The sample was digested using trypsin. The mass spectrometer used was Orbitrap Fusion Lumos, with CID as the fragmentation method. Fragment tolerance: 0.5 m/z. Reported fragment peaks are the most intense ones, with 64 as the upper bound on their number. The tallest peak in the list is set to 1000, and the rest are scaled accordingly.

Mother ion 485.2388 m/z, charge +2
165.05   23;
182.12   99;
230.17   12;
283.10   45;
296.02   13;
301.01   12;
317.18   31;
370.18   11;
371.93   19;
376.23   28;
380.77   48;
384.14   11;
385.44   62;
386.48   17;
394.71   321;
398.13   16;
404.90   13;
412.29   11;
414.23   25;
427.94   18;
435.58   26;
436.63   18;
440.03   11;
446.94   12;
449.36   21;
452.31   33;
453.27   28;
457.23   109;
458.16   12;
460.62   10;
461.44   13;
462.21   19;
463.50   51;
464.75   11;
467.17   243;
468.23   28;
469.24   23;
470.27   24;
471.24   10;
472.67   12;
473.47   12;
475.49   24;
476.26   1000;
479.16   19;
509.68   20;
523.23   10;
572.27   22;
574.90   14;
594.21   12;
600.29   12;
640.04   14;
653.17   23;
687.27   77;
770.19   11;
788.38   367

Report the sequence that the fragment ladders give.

The neutral mass is 968.463 Da for the 2+ precursor at m/z 485.2388.

y ions, from the C-terminus, starting at water plus a proton (19.018):
y1 182.12: +163.10 = Y
y2 283.10: +100.98 = T
y(n) 653.17: +370.07 = an unassigned stretch
The last y ion falls 316.30 short of MH+, which corresponds to S with the terminal +229.16

b series, read from the N-terminus, beginning at a proton (1.007):
b1 317.18: +316.17 = S with the terminal +229.16
b2 414.23: +97.05 = P
b4 572.27: +158.04 = a gap that may be A + S, or G + T (this step gives no order)
b5 687.27: +115.00 = D
b6 788.38: +101.11 = T
Going from the last b ion to the whole peptide (MH+ minus water): 163.08 = Y

These steps get as far as [+229.1629]-SP[158.04 Da]DTY, leaving the gaps open.

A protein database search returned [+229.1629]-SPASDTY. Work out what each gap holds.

Gap 158.04 -> AS (158.069)
Peptide mass: 968.465 Da (calculated).

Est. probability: 0.95
Fragment assignments: 182.12 [y1]; 283.10 [y2]; 653.17 [y6]; 317.18 [b1]; 414.23 [b2]; 572.27 [b4]; 687.27 [b5]; 788.38 [b6]; 165.05 [y1-NH3]; 457.23 [a3]; 467.17 [y4-H2O or b3-H2O]; 476.26 [precursor-H2O++]